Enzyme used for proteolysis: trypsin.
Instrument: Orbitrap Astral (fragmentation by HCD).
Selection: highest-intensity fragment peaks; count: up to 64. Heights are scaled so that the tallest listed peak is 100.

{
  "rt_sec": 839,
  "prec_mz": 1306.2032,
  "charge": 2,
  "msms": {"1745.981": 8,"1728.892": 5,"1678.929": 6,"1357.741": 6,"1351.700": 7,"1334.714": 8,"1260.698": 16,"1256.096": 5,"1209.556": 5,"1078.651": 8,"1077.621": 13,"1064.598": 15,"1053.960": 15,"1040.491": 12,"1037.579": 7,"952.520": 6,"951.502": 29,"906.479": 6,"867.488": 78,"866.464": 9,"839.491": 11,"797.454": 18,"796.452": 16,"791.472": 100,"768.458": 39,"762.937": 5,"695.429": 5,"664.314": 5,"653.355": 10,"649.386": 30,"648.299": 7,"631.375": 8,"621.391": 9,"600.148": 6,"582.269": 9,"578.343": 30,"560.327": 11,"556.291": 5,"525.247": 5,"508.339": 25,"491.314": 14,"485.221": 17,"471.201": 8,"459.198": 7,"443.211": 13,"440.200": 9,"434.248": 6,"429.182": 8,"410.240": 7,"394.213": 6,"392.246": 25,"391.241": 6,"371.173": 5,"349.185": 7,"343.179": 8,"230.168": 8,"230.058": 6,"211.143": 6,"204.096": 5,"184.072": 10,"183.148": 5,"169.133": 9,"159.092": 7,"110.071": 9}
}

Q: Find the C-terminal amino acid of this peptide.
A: Residue: lysine (K).

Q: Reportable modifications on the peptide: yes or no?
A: The answer is yes: a TMTpro tag on the N-terminus, carbamidomethylation on C9, carbamidomethylation on C14 and a TMTpro tag on K18.

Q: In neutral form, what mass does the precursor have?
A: A neutral mass of 2610.392 Da follows from (m/z − 1.00728) × 2.

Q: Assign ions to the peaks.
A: 159.092 -> imm W, 183.148 -> int PI-CO, 211.143 -> int PI, 371.173 -> int PIC(cam), 392.246 -> b1, 471.201 -> int C(cam)NPV, 491.314 -> b2, 508.339 -> y2, 560.327 -> b3-H2O, 578.343 -> b3, 582.269 -> int PIC(cam)NP, 621.391 -> a4, 631.375 -> b4-H2O, 649.386 -> b4, 768.458 -> a5, 791.472 -> y4, 796.452 -> b5, 839.491 -> a6, 867.488 -> b6, 951.502 -> y5, 1064.598 -> y6, 1077.621 -> b8, 1260.698 -> y8, 1351.700 -> b10

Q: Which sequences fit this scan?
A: (tmtpro)-SVSAFAPIC(cam)NPVLC(cam)PWGK(tmtpro)
Chance of being right: 0.99

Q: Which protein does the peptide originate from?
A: S-formylglutathione hydrolase (ESD, P10768), residues 168 to 185.

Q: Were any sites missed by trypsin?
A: There are none.

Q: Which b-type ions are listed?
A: b1, b2, b3, b4, b5, b6, b8 and b10.

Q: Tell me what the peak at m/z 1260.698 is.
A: At m/z 1260.698: y8, corresponding to the last 8 residues (PVLCPWGK), charge 1+.